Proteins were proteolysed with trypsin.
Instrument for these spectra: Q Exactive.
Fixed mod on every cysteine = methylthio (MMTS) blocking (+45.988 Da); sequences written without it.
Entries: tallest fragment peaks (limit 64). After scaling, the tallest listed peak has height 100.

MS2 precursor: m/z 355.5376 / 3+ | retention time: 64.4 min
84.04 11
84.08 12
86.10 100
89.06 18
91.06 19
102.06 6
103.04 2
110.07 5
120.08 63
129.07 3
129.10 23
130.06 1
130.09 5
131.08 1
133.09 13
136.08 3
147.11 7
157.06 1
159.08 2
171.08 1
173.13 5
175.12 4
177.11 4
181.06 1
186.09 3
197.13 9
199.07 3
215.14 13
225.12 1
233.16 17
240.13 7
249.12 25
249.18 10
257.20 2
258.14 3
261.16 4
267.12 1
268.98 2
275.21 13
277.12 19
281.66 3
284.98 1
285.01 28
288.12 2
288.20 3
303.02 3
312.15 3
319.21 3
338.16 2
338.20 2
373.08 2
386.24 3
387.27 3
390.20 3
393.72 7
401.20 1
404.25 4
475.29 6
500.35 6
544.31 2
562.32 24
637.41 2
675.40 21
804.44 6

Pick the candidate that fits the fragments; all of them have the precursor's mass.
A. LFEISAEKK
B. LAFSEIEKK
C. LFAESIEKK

Candidate A, LFEISAEKK.

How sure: very high, 99%
Interpreted peaks: y1 +K 147.11, y2 +K 275.21, y3 +E 404.25, y4 +A 475.29, y5 +S 562.32, y5²⁺ 281.66, y6 +I 675.40, y6²⁺ 338.20, y7 +E 804.44, b2 +LF 261.16, b3 +E 390.20, y1-H2O 129.10, y1-NH3 130.09, y2-H2O 257.20, y3-H2O 386.24, y5-H2O 544.31, y7-H2O²⁺ 393.72, a2 233.16, int SA-CO 131.08, int SA 159.08, int EK-H2O 240.13, int FE-CO 249.12, int EK 258.14, int FE 277.12, int SAE 288.12, int EISA 401.20, immonium E-H2O 84.04, immonium K-NH3 84.08, immonium L/I 86.10, immonium E 102.06, immonium F 120.08